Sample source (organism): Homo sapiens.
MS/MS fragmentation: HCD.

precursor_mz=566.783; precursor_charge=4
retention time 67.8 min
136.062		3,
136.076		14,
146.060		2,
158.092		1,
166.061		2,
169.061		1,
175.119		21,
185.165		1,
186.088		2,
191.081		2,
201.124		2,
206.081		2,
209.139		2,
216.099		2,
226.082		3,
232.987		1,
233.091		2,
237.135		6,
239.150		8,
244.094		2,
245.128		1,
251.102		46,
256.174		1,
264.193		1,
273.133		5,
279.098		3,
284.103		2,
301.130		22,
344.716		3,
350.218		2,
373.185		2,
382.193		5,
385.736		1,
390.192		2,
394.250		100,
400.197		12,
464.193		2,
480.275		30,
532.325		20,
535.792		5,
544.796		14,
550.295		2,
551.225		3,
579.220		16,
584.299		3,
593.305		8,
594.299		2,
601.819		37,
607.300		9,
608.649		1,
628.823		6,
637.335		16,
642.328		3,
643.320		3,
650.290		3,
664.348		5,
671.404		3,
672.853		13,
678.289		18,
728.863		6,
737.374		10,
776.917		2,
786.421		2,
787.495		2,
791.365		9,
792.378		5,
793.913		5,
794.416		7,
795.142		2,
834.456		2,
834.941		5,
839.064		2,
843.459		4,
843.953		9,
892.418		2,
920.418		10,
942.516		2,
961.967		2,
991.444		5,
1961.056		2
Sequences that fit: {"DYYHVLEAANEGDVRPFIR": "99%"}
Modified residues: none | Chemical formula: C102H150N28O31 | From protein: Protein adenylyltransferase FICD (FICD, Q9BVA6) | Organism: Homo sapiens | Observed mass: 2263.103 Da | Stretches of unproven order: D1-Y2, Y3-H4, G12-D13, P16-I18
Assigned peaks: 175.119 (y1), 532.325 (y4), 344.716 (y5^2), 787.495 (y6), 394.250 (y6^2), 480.275 (y8^2), 544.796 (y9^2), 601.819 (y10^2), 637.335 (y11^2), 672.853 (y12^2), 737.374 (y13^2), 793.913 (y14^2), 843.459 (y15^2), 279.098 (b2), 579.220 (b4), 678.289 (b5), 791.365 (b6), 920.418 (b7), 991.444 (b8), 158.092 (y1-17), 671.404 (y5-17), 385.736 (y6-17^2), 942.516 (y8-17), 535.792 (y9-18^2), 593.305 (y10-17^2), 628.823 (y11-17^2), 664.348 (y12-17^2), 728.863 (y13-17^2), 834.456 (y15-18^2), 834.941 (y15-17^2), 251.102 (a2), 551.225 (a4), 650.290 (a5), 892.418 (a7), 186.088 (AN internal), 209.139 (HV-28 internal), 216.099 (NE-28 internal), 226.082 (NE-18 internal), 237.135 (HV internal), 244.094 (NE internal), 245.128 (PF internal), 273.133 (YH-28 internal), 301.130 (YH internal), 350.218 (HVL internal), 400.197 (YHV internal), 464.193 (YYH internal), 136.076 (Y immonium), 794.416 (y14^2 13C)